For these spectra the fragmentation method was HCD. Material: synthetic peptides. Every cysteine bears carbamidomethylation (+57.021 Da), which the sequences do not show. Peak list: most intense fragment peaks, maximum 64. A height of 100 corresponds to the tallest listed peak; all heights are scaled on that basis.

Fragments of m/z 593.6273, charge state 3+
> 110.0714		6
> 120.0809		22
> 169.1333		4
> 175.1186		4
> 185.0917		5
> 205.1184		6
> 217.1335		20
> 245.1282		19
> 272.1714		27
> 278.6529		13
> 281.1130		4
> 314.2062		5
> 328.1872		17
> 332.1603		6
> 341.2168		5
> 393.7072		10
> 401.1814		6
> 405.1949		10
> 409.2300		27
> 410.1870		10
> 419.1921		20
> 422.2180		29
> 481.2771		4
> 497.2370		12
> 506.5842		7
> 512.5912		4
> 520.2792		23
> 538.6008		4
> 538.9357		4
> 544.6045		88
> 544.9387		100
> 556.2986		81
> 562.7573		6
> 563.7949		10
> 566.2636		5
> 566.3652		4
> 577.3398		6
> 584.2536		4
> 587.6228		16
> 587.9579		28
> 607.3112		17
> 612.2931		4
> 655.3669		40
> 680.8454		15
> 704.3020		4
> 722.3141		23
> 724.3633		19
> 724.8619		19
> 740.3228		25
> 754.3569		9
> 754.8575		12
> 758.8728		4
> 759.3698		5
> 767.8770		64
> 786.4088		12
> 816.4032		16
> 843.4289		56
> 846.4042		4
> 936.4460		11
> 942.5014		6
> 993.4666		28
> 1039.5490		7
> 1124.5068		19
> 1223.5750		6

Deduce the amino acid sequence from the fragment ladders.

The precursor appears at m/z 593.6273 with charge 3+; its neutral mass is 1777.860 Da.

y ladder as read from the C-terminus, with water plus a proton (19.018) as the base:
y1 175.1186: +156.1008 = R
y2 272.1714: +97.0528 = P
y3 409.2300: +137.0586 = H
y4 556.2986: +147.0686 = F
y5 655.3669: +99.0683 = V
y6 786.4088: +131.0419 = M
y7 843.4289: +57.0201 = G
y8 942.5014: +99.0725 = V
y9 1039.5490: +97.0476 = P
From the last y ion to the intact peptide (MH+): 739.32 = an open gap

Reading from the N-terminal end, the b series starts at a proton (1.007):
b2 245.1282: +244.1209 = maybe F + P, or L/I + M; order not shown
b3 332.1603: +87.0321 = S
b4 419.1921: +87.0318 = S
b5 566.2636: +147.0715 = F
b7 740.3228: +174.0592 = perhaps S + S
b9 936.4460: +196.1232 = maybe P + V; order not shown
b10 993.4666: +57.0206 = G
b11 1124.5068: +131.0402 = M
b12 1223.5750: +99.0682 = V

These steps get as far as (244.1209 Da)SSF(174.0592 Da)PVGMVFHPR, leaving the gaps open.

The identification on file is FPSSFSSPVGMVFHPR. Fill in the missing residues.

244.1209 Da is FP, whose residues add up to 244.121.
174.0592 Da is SS, whose residues add up to 174.064.
Whole peptide: calculated 1777.861 Da, measured 1777.860.

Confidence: 0.99
What each peak is: 110.0714: imm(H) | 120.0809: imm(F) | 175.1186: y_1 | 185.0917: int. PS | 205.1184: y_3^2 | 217.1335: a_2 | 245.1282: b_2 | 272.1714: y_2 | 278.6529: y_4^2 | 328.1872: y_5^2 | 332.1603: b_3 | 393.7072: y_6^2 | 401.1814: b_4-H2O | 409.2300: y_3 | 419.1921: b_4 | 422.2180: y_7^2 | 520.2792: y_9^2 | 544.6045: y_15^3 | 544.9387: y_15^3+i | 556.2986: y_4 | 563.7949: y_10^2 | 566.2636: b_5 | 587.6228: prec-H2O^3 | 587.9579: prec-H2O^3+i | 607.3112: y_11^2 | 655.3669: y_5 | 680.8454: y_12^2 | 722.3141: b_7-H2O | 724.3633: y_13^2 | 724.8619: y_13^2+i | 740.3228: b_7 | 754.3569: b_14^2 | 754.8575: b_14^2+i | 758.8728: y_14-H2O^2 | 759.3698: y_14-NH3^2 | 767.8770: y_14^2 | 786.4088: y_6 | 816.4032: y_15^2 | 843.4289: y_7 | 936.4460: b_9 | 942.5014: y_8 | 993.4666: b_10 | 1039.5490: y_9 | 1124.5068: b_11 | 1223.5750: b_12